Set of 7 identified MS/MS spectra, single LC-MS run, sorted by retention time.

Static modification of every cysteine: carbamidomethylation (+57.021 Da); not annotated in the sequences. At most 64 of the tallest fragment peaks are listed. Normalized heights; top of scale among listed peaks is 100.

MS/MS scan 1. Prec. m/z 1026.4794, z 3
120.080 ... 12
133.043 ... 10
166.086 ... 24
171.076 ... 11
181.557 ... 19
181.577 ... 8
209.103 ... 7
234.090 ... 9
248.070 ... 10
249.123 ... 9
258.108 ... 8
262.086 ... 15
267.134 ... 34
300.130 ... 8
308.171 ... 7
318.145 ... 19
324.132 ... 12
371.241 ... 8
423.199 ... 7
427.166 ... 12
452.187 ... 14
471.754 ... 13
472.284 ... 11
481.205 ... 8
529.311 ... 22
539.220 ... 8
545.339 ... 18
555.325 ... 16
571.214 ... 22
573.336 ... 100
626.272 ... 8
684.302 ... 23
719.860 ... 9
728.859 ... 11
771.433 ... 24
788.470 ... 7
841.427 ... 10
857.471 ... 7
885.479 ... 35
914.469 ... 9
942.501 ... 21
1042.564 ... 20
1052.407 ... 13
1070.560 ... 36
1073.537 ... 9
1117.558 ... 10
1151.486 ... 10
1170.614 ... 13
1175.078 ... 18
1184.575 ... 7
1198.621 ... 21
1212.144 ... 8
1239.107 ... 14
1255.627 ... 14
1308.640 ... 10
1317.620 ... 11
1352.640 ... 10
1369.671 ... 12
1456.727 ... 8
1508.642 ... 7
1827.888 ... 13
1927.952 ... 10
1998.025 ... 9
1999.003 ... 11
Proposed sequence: RITTTPTNGQQGNSLEEVVHADQSSCTF
Match confidence: high, 99%
Competing matches: nothing close
Formula: C126H201N39O49S
Share of listed intensity explained: 72%
Backbone bonds with an ion: 21 of 27
Protein match: Fibronectin (FN1, P02751)
What each peak is:
120.080 ... 12 = immonium F
133.043 ... 10 = immonium C(cam)
166.086 ... 24 = y1
171.076 ... 11 = none
181.557 ... 19 = none
181.577 ... 8 = none
209.103 ... 7 = internal HA
234.090 ... 9 = internal CT-CO
248.070 ... 10 = internal SC
249.123 ... 9 = y2-H2O
258.108 ... 8 = none
262.086 ... 15 = internal CT
267.134 ... 34 = y2
300.130 ... 8 = internal NGQ
308.171 ... 7 = internal VHA
318.145 ... 19 = none
324.132 ... 12 = internal HAD
371.241 ... 8 = b3
423.199 ... 7 = internal VHAD
427.166 ... 12 = y3
452.187 ... 14 = internal HADQ
471.754 ... 13 = b9(2+)
472.284 ... 11 = b4
481.205 ... 8 = none
529.311 ... 22 = none
539.220 ... 8 = none
545.339 ... 18 = a5
555.325 ... 16 = b5-H2O
571.214 ... 22 = none
573.336 ... 100 = b5
626.272 ... 8 = none
684.302 ... 23 = none
719.860 ... 9 = b14-H2O(2+)
728.859 ... 11 = b14(2+)
771.433 ... 24 = b7
788.470 ... 7 = none
841.427 ... 10 = none
857.471 ... 7 = none
885.479 ... 35 = b8
914.469 ... 9 = none
942.501 ... 21 = b9
1042.564 ... 20 = a10
1052.407 ... 13 = y9
1070.560 ... 36 = b10
1073.537 ... 9 = b20-NH3(2+)
1117.558 ... 10 = b21(2+)
1151.486 ... 10 = y10
1170.614 ... 13 = none
1175.078 ... 18 = b22(2+)
1184.575 ... 7 = none
1198.621 ... 21 = b11
1212.144 ... 8 = none
1239.107 ... 14 = b23(2+)
1255.627 ... 14 = b12
1308.640 ... 10 = none
1317.620 ... 11 = b25-NH3(2+)
1352.640 ... 10 = none
1369.671 ... 12 = b13
1456.727 ... 8 = b14
1508.642 ... 7 = y13
1827.888 ... 13 = b17
1927.952 ... 10 = none
1998.025 ... 9 = none
1999.003 ... 11 = none

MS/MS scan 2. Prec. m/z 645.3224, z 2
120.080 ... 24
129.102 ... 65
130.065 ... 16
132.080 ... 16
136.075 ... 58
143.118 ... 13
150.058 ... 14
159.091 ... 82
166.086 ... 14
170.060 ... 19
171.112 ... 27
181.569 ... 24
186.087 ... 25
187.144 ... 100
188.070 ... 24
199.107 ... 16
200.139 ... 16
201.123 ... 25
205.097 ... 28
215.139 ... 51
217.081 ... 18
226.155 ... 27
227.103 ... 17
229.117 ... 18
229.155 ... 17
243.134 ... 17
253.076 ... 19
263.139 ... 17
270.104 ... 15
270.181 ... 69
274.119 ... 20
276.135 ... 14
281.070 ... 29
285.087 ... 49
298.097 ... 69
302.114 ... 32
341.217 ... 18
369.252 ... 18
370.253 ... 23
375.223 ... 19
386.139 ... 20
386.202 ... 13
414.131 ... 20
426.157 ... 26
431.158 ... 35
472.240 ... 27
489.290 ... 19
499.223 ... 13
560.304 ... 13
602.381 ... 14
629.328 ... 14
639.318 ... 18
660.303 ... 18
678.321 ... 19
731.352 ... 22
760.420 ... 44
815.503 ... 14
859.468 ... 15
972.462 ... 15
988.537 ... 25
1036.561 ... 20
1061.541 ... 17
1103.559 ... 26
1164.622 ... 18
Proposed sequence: WDEVSLNAKDL
Match confidence: high, 99%
Competing matches: nothing close
Formula: C57H88N14O20
Share of listed intensity explained: 19%
Backbone bonds with an ion: 6 of 10
Protein match: Calcium/calmodulin-dependent protein kinase type IV (CAMK4, Q16566)
What each peak is:
120.080 ... 24 = none
129.102 ... 65 = none
130.065 ... 16 = none
132.080 ... 16 = none
136.075 ... 58 = none
143.118 ... 13 = none
150.058 ... 14 = none
159.091 ... 82 = immonium W
166.086 ... 14 = none
170.060 ... 19 = none
171.112 ... 27 = none
181.569 ... 24 = none
186.087 ... 25 = none
187.144 ... 100 = none
188.070 ... 24 = none
199.107 ... 16 = none
200.139 ... 16 = none
201.123 ... 25 = none
205.097 ... 28 = none
215.139 ... 51 = none
217.081 ... 18 = none
226.155 ... 27 = none
227.103 ... 17 = none
229.117 ... 18 = y2-H2O
229.155 ... 17 = none
243.134 ... 17 = none
253.076 ... 19 = none
263.139 ... 17 = none
270.104 ... 15 = none
270.181 ... 69 = none
274.119 ... 20 = a2
276.135 ... 14 = none
281.070 ... 29 = none
285.087 ... 49 = none
298.097 ... 69 = none
302.114 ... 32 = b2
341.217 ... 18 = none
369.252 ... 18 = none
370.253 ... 23 = none
375.223 ... 19 = y3
386.139 ... 20 = none
386.202 ... 13 = none
414.131 ... 20 = none
426.157 ... 26 = none
431.158 ... 35 = b3
472.240 ... 27 = none
489.290 ... 19 = none
499.223 ... 13 = none
560.304 ... 13 = y5
602.381 ... 14 = none
629.328 ... 14 = none
639.318 ... 18 = none
660.303 ... 18 = none
678.321 ... 19 = none
731.352 ... 22 = none
760.420 ... 44 = y7
815.503 ... 14 = none
859.468 ... 15 = none
972.462 ... 15 = none
988.537 ... 25 = y9
1036.561 ... 20 = none
1061.541 ... 17 = none
1103.559 ... 26 = y10
1164.622 ... 18 = none

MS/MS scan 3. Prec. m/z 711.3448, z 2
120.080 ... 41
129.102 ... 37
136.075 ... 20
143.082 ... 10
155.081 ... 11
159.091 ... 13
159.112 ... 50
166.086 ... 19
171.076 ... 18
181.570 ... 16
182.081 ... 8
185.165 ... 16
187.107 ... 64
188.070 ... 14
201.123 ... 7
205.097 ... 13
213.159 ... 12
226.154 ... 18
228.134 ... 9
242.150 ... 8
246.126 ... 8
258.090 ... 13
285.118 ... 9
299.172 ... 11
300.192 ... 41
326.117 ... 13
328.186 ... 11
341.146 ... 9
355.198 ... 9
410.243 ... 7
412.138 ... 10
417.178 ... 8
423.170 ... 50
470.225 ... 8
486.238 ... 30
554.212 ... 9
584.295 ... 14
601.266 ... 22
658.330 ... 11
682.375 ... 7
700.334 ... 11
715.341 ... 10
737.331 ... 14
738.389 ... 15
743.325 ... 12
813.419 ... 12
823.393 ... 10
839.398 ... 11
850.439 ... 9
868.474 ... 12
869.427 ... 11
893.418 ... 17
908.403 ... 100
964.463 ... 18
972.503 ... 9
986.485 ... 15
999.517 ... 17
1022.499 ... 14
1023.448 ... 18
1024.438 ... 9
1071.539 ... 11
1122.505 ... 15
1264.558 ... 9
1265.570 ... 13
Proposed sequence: SVIVDPKEMPCF
Match confidence: high, 99%
Competing matches: nothing close
Formula: C63H100N14O19S2
Share of listed intensity explained: 46%
Backbone bonds with an ion: 7 of 11
Protein match: NudC domain-containing protein 1 (NUDCD1, Q96RS6)
What each peak is:
120.080 ... 41 = immonium F
129.102 ... 37 = none
136.075 ... 20 = none
143.082 ... 10 = none
155.081 ... 11 = none
159.091 ... 13 = none
159.112 ... 50 = a2
166.086 ... 19 = y1
171.076 ... 18 = none
181.570 ... 16 = none
182.081 ... 8 = none
185.165 ... 16 = none
187.107 ... 64 = b2
188.070 ... 14 = none
201.123 ... 7 = none
205.097 ... 13 = none
213.159 ... 12 = none
226.154 ... 18 = none
228.134 ... 9 = none
242.150 ... 8 = none
246.126 ... 8 = none
258.090 ... 13 = none
285.118 ... 9 = none
299.172 ... 11 = none
300.192 ... 41 = b3
326.117 ... 13 = y2
328.186 ... 11 = internal IVD
341.146 ... 9 = none
355.198 ... 9 = internal PKE
410.243 ... 7 = none
412.138 ... 10 = none
417.178 ... 8 = none
423.170 ... 50 = y3
470.225 ... 8 = internal DPKE
486.238 ... 30 = internal PKEM
554.212 ... 9 = y4
584.295 ... 14 = none
601.266 ... 22 = none
658.330 ... 11 = none
682.375 ... 7 = none
700.334 ... 11 = none
715.341 ... 10 = none
737.331 ... 14 = none
738.389 ... 15 = none
743.325 ... 12 = internal PKEMPC
813.419 ... 12 = none
823.393 ... 10 = none
839.398 ... 11 = none
850.439 ... 9 = none
868.474 ... 12 = b8
869.427 ... 11 = none
893.418 ... 17 = none
908.403 ... 100 = y7
964.463 ... 18 = none
972.503 ... 9 = none
986.485 ... 15 = none
999.517 ... 17 = b9
1022.499 ... 14 = none
1023.448 ... 18 = none
1024.438 ... 9 = none
1071.539 ... 11 = none
1122.505 ... 15 = y9
1264.558 ... 9 = none
1265.570 ... 13 = none

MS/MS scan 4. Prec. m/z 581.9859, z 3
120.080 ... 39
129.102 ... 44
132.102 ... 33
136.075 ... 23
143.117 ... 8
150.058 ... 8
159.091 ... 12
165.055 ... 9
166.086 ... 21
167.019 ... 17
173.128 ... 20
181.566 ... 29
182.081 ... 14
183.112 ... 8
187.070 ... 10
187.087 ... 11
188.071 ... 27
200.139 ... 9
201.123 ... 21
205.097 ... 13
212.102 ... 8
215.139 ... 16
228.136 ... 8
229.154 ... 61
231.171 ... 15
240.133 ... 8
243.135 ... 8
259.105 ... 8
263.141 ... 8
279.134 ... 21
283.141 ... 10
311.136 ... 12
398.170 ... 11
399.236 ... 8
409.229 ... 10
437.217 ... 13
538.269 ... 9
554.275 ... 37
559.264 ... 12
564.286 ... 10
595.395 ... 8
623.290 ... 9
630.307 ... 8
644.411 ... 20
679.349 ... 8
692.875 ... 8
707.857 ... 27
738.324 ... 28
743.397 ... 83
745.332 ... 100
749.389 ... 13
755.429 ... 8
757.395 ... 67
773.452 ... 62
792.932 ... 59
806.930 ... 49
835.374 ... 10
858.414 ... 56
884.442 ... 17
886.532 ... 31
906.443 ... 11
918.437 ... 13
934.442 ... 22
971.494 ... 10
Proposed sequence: RLECADLLETRGVVL
Match confidence: high, 99%
Competing matches: nothing close
Formula: C74H130N22O24S
Share of listed intensity explained: 36%
Backbone bonds with an ion: 11 of 14
Protein match: Aspartate--tRNA ligase, mitochondrial (DARS2, Q6PI48)
What each peak is:
120.080 ... 39 = none
129.102 ... 44 = none
132.102 ... 33 = y1
136.075 ... 23 = none
143.117 ... 8 = none
150.058 ... 8 = none
159.091 ... 12 = none
165.055 ... 9 = none
166.086 ... 21 = none
167.019 ... 17 = none
173.128 ... 20 = none
181.566 ... 29 = none
182.081 ... 14 = none
183.112 ... 8 = none
187.070 ... 10 = none
187.087 ... 11 = none
188.071 ... 27 = none
200.139 ... 9 = none
201.123 ... 21 = none
205.097 ... 13 = none
212.102 ... 8 = none
215.139 ... 16 = none
228.136 ... 8 = none
229.154 ... 61 = none
231.171 ... 15 = y2
240.133 ... 8 = none
243.135 ... 8 = none
259.105 ... 8 = none
263.141 ... 8 = none
279.134 ... 21 = none
283.141 ... 10 = none
311.136 ... 12 = none
398.170 ... 11 = none
399.236 ... 8 = b3
409.229 ... 10 = none
437.217 ... 13 = none
538.269 ... 9 = none
554.275 ... 37 = none
559.264 ... 12 = b4
564.286 ... 10 = none
595.395 ... 8 = none
623.290 ... 9 = none
630.307 ... 8 = b5
644.411 ... 20 = y6
679.349 ... 8 = b11(2+)
692.875 ... 8 = none
707.857 ... 27 = b12(2+)
738.324 ... 28 = none
743.397 ... 83 = none
745.332 ... 100 = b6
749.389 ... 13 = none
755.429 ... 8 = none
757.395 ... 67 = b13(2+)
773.452 ... 62 = y7
792.932 ... 59 = none
806.930 ... 49 = b14(2+)
835.374 ... 10 = none
858.414 ... 56 = b7
884.442 ... 17 = none
886.532 ... 31 = y8
906.443 ... 11 = none
918.437 ... 13 = none
934.442 ... 22 = none
971.494 ... 10 = b8

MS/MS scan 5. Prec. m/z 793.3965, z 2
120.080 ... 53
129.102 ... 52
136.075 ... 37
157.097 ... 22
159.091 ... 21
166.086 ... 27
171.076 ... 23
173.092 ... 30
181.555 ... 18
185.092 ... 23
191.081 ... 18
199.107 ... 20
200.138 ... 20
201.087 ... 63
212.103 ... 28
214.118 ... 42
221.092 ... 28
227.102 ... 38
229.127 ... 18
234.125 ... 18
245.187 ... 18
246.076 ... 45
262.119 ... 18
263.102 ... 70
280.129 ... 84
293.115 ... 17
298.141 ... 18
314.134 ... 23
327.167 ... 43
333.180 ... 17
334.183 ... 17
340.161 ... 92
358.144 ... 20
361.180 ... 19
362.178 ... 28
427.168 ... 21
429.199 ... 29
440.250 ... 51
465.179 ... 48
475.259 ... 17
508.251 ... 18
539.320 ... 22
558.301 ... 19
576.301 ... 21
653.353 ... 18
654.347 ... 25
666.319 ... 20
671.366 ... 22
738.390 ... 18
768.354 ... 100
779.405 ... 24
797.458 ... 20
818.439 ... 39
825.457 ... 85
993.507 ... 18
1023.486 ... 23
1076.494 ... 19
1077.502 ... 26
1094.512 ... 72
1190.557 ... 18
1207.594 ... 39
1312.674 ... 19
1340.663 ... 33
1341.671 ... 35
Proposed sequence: AELDPNQPASAIVNF
Match confidence: high, 99%
Competing matches: nothing close
Formula: C70H108N18O24
Share of listed intensity explained: 45%
Backbone bonds with an ion: 8 of 14
Protein match: Tensin-1 (TNS1, Q9HBL0)
What each peak is:
120.080 ... 53 = immonium F
129.102 ... 52 = none
136.075 ... 37 = none
157.097 ... 22 = none
159.091 ... 21 = none
166.086 ... 27 = y1
171.076 ... 23 = none
173.092 ... 30 = a2
181.555 ... 18 = none
185.092 ... 23 = none
191.081 ... 18 = none
199.107 ... 20 = none
200.138 ... 20 = none
201.087 ... 63 = b2
212.103 ... 28 = none
214.118 ... 42 = none
221.092 ... 28 = none
227.102 ... 38 = none
229.127 ... 18 = none
234.125 ... 18 = none
245.187 ... 18 = none
246.076 ... 45 = none
262.119 ... 18 = y2-H2O
263.102 ... 70 = y2-NH3
280.129 ... 84 = y2
293.115 ... 17 = none
298.141 ... 18 = none
314.134 ... 23 = none
327.167 ... 43 = internal PASA
333.180 ... 17 = none
334.183 ... 17 = none
340.161 ... 92 = internal PNQ
358.144 ... 20 = none
361.180 ... 19 = none
362.178 ... 28 = none
427.168 ... 21 = none
429.199 ... 29 = b4
440.250 ... 51 = internal PASAI
465.179 ... 48 = none
475.259 ... 17 = y4-NH3
508.251 ... 18 = internal PNQPA
539.320 ... 22 = internal PASAIV
558.301 ... 19 = none
576.301 ... 21 = none
653.353 ... 18 = none
654.347 ... 25 = none
666.319 ... 20 = none
671.366 ... 22 = none
738.390 ... 18 = none
768.354 ... 100 = b7
779.405 ... 24 = none
797.458 ... 20 = none
818.439 ... 39 = y8
825.457 ... 85 = none
993.507 ... 18 = none
1023.486 ... 23 = b10
1076.494 ... 19 = b11-H2O
1077.502 ... 26 = none
1094.512 ... 72 = b11
1190.557 ... 18 = b12-NH3
1207.594 ... 39 = b12
1312.674 ... 19 = none
1340.663 ... 33 = none
1341.671 ... 35 = none

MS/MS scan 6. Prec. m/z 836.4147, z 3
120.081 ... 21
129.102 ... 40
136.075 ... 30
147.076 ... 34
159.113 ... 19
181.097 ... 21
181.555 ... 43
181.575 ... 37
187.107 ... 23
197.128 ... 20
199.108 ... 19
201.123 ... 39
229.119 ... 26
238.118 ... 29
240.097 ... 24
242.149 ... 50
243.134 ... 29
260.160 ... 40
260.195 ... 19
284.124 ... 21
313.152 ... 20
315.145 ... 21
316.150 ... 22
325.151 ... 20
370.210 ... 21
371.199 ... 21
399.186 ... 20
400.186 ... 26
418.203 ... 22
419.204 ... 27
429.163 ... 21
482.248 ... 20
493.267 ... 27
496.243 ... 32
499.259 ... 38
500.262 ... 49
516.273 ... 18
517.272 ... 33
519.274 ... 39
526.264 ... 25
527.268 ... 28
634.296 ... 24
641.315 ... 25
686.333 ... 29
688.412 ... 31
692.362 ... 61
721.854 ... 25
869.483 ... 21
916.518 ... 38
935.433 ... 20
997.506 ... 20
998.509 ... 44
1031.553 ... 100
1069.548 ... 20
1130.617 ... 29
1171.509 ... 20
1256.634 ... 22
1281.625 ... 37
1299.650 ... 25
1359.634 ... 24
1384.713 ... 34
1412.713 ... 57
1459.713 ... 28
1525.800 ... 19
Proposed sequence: RVVLGYLDDPSEDIQDPVSDKF
Match confidence: fairly high, 90%
Competing matches: nothing close
Formula: C111H171N27O39
Share of listed intensity explained: 25%
Backbone bonds with an ion: 7 of 21
Protein match: Phospholipase D1 (PLD1, Q13393)
What each peak is:
120.081 ... 21 = b2-NH3(2+)
129.102 ... 40 = none
136.075 ... 30 = immonium Y
147.076 ... 34 = none
159.113 ... 19 = none
181.097 ... 21 = none
181.555 ... 43 = none
181.575 ... 37 = none
187.107 ... 23 = none
197.128 ... 20 = none
199.108 ... 19 = none
201.123 ... 39 = none
229.119 ... 26 = none
238.118 ... 29 = none
240.097 ... 24 = none
242.149 ... 50 = none
243.134 ... 29 = none
260.160 ... 40 = none
260.195 ... 19 = none
284.124 ... 21 = none
313.152 ... 20 = none
315.145 ... 21 = none
316.150 ... 22 = none
325.151 ... 20 = none
370.210 ... 21 = none
371.199 ... 21 = none
399.186 ... 20 = internal DPVS
400.186 ... 26 = none
418.203 ... 22 = none
419.204 ... 27 = none
429.163 ... 21 = internal DPSE
482.248 ... 20 = none
493.267 ... 27 = none
496.243 ... 32 = y4
499.259 ... 38 = none
500.262 ... 49 = none
516.273 ... 18 = b9(2+)
517.272 ... 33 = none
519.274 ... 39 = none
526.264 ... 25 = none
527.268 ... 28 = none
634.296 ... 24 = none
641.315 ... 25 = none
686.333 ... 29 = none
688.412 ... 31 = b6
692.362 ... 61 = y6
721.854 ... 25 = b13-NH3(2+)
869.483 ... 21 = none
916.518 ... 38 = b8
935.433 ... 20 = y8
997.506 ... 20 = b18-H2O(2+)
998.509 ... 44 = none
1031.553 ... 100 = b9
1069.548 ... 20 = none
1130.617 ... 29 = none
1171.509 ... 20 = none
1256.634 ... 22 = none
1281.625 ... 37 = none
1299.650 ... 25 = none
1359.634 ... 24 = none
1384.713 ... 34 = none
1412.713 ... 57 = none
1459.713 ... 28 = b13
1525.800 ... 19 = none

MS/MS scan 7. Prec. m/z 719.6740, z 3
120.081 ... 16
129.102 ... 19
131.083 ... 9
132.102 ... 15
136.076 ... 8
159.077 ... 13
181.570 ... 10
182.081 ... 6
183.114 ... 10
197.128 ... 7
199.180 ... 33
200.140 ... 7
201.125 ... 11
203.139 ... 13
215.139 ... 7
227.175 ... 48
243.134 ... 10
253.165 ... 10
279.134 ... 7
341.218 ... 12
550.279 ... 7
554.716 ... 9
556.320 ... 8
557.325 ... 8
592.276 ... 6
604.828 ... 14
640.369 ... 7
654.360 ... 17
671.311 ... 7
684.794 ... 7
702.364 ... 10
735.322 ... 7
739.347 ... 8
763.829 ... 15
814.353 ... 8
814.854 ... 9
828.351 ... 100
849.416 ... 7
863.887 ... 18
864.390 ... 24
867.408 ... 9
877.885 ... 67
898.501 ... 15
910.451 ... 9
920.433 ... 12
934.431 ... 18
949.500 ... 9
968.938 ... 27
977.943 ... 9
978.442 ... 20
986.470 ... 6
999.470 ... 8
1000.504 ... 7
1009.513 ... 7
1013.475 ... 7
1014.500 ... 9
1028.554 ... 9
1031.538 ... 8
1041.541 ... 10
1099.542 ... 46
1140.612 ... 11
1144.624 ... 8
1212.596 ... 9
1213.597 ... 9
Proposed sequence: GTRCDSCRDFITGEVISAL
Match confidence: high, 99%
Competing matches: nothing close
Formula: C88H145N27O32S2
Share of listed intensity explained: 38%
Backbone bonds with an ion: 10 of 18
Protein match: Actin-binding LIM protein 3 (ABLIM3, O94929)
What each peak is:
120.081 ... 16 = immonium F
129.102 ... 19 = none
131.083 ... 9 = a2
132.102 ... 15 = y1
136.076 ... 8 = none
159.077 ... 13 = b2
181.570 ... 10 = none
182.081 ... 6 = none
183.114 ... 10 = none
197.128 ... 7 = none
199.180 ... 33 = none
200.140 ... 7 = none
201.125 ... 11 = none
203.139 ... 13 = y2
215.139 ... 7 = none
227.175 ... 48 = none
243.134 ... 10 = none
253.165 ... 10 = none
279.134 ... 7 = none
341.218 ... 12 = none
550.279 ... 7 = none
554.716 ... 9 = b9(2+)
556.320 ... 8 = none
557.325 ... 8 = none
592.276 ... 6 = none
604.828 ... 14 = none
640.369 ... 7 = none
654.360 ... 17 = none
671.311 ... 7 = none
684.794 ... 7 = b11(2+)
702.364 ... 10 = none
735.322 ... 7 = b12(2+)
739.347 ... 8 = none
763.829 ... 15 = b13(2+)
814.353 ... 8 = none
814.854 ... 9 = none
828.351 ... 100 = b14(2+)
849.416 ... 7 = none
863.887 ... 18 = none
864.390 ... 24 = none
867.408 ... 9 = none
877.885 ... 67 = b15(2+)
898.501 ... 15 = none
910.451 ... 9 = none
920.433 ... 12 = none
934.431 ... 18 = b16(2+)
949.500 ... 9 = none
968.938 ... 27 = b17-H2O(2+)
977.943 ... 9 = b17(2+)
978.442 ... 20 = b17(2+)+i
986.470 ... 6 = none
999.470 ... 8 = none
1000.504 ... 7 = none
1009.513 ... 7 = none
1013.475 ... 7 = none
1014.500 ... 9 = none
1028.554 ... 9 = none
1031.538 ... 8 = none
1041.541 ... 10 = none
1099.542 ... 46 = none
1140.612 ... 11 = none
1144.624 ... 8 = none
1212.596 ... 9 = none
1213.597 ... 9 = none

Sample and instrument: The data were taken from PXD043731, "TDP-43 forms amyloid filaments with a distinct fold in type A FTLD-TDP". This one is from Homo sapiens. Proteins were cut into peptides with chymotrypsin. Fragmentation: HCD; instrument: Orbitrap Eclipse.